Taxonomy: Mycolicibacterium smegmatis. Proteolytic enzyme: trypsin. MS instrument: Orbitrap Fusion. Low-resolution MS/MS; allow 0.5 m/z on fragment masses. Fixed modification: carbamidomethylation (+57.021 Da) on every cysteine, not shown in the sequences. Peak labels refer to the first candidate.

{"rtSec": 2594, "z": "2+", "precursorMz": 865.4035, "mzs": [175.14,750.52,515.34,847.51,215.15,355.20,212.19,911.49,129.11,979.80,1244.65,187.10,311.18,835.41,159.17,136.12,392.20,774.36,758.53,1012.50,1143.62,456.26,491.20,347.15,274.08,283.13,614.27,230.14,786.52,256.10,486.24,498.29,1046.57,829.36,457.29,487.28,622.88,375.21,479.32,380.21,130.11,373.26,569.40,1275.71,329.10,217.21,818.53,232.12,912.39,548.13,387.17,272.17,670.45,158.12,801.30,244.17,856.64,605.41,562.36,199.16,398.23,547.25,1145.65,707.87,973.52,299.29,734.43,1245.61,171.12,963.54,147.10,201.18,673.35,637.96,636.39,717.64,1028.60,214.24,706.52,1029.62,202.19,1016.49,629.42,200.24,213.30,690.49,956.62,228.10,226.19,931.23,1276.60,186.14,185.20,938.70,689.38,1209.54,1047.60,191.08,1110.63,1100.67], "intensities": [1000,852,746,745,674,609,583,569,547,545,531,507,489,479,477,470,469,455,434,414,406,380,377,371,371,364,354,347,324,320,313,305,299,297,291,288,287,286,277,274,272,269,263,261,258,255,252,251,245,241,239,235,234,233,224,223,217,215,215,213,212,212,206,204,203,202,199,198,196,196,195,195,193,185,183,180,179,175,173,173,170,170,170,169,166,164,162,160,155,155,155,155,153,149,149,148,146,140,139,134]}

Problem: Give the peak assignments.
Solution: y1-NH3 at 158.12; y1 at 175.14; a2 at 187.10; b2 at 215.15; b4-H2O at 355.20; b4 at 373.26; y7²⁺ at 456.26; b5 at 486.24; y4 at 515.34; b6-H2O at 569.40; y5 at 614.27; y10²⁺ at 622.88; y12²⁺ at 707.87; y13²⁺ at 758.53; y6 at 774.36; parent-H2O²⁺ at 856.64; y7 at 911.49; y7 isotope at 912.39; b9 at 956.62; y8 at 1012.50; y9 at 1143.62; y10 at 1244.65; y10 isotope at 1245.61

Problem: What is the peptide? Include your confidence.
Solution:
* DVTGLTMTHCVPNER (prob. 0.99)

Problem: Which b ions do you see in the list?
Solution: b2, b4, b5 and b9.

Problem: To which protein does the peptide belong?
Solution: catalase (MSMEI_6071, I7GAC8), residues 533 to 547.

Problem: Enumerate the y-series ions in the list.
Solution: y1, y4, y5, y6, y7, y8, y9, y10, y12 and y13.